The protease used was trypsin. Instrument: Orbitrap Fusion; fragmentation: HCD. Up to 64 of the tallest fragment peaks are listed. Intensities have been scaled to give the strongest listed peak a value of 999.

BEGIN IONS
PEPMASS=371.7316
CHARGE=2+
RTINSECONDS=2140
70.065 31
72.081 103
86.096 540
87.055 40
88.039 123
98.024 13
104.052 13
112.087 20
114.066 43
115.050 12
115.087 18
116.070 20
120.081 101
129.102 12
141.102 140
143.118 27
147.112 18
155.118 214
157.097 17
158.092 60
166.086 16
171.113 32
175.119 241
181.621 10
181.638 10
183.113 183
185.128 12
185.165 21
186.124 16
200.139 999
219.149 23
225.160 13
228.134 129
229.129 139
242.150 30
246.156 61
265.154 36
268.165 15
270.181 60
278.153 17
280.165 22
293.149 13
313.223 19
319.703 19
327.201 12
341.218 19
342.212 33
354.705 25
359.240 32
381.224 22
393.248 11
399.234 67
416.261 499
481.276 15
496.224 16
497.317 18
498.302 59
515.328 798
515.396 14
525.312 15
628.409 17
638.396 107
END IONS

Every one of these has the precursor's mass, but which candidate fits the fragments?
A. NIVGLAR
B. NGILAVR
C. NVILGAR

A, which is NIVGLAR.

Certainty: very strong
Ions assigned:
ion	m/z
imm. V	72.081
imm. L/I	86.096
a1+	87.055
imm. R-NH3	112.087
int(VG-CO)	129.102
int(GL-CO)	143.118
int(VG)	157.097
y1-NH3+	158.092
int(GL)	171.113
y1+	175.119
int(LA)	185.128
a2+	200.139
b2+	228.134
y2-NH3+	229.129
int(GLA)	242.150
y2+	246.156
int(IVG)	270.181
b3+	327.201
int(VGLA)	341.218
y3-NH3+	342.212
y3+	359.240
y4-NH3+	399.234
y4+	416.261
y5-NH3+	498.302
y5+	515.328
y6+	628.409